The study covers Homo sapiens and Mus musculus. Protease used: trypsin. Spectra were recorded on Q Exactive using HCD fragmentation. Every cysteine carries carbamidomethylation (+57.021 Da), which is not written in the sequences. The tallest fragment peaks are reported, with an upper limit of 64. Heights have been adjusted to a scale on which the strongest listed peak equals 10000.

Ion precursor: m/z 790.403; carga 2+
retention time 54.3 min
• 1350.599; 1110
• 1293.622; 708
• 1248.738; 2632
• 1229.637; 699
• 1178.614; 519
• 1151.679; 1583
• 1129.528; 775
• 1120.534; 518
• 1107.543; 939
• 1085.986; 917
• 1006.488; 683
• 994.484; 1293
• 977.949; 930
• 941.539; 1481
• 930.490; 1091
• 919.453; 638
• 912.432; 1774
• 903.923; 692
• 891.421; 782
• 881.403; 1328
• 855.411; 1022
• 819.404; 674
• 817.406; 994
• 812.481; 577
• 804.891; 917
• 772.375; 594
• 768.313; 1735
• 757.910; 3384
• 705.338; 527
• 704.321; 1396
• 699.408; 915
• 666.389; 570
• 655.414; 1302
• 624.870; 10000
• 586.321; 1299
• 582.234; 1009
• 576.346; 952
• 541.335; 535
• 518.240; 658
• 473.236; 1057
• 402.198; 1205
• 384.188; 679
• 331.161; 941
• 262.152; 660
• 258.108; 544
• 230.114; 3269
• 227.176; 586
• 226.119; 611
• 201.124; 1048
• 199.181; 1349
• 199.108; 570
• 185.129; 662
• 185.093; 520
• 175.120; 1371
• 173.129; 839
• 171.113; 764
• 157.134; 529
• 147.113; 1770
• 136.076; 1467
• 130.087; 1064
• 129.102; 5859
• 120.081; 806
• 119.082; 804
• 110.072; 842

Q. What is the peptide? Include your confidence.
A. SAKDALLLWCQM[Oxidation]K
Match confidence: 99%

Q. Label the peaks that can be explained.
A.
147.113,y1
582.234,y4
768.313,y5
881.403,y6
994.484,y7
1178.614,y9
1293.622,y10
402.198,b4
473.236,b5
586.321,b6
699.408,b7
812.481,b8
129.102,y1-H2O
130.087,y1-NH3
518.240,y4-CH4SO
704.321,y5-CH4SO
817.406,y6-CH4SO
930.490,y7-CH4SO
1229.637,y10-CH4SO
384.188,b4-H2O
Probably co-isolated: TQTPPLGQTPQLGLK, charge 2, m/z 789.95; its peaks: b2 230.114, b3 331.161, y6 655.414, y9 941.539, y11 1151.679, y12 1248.738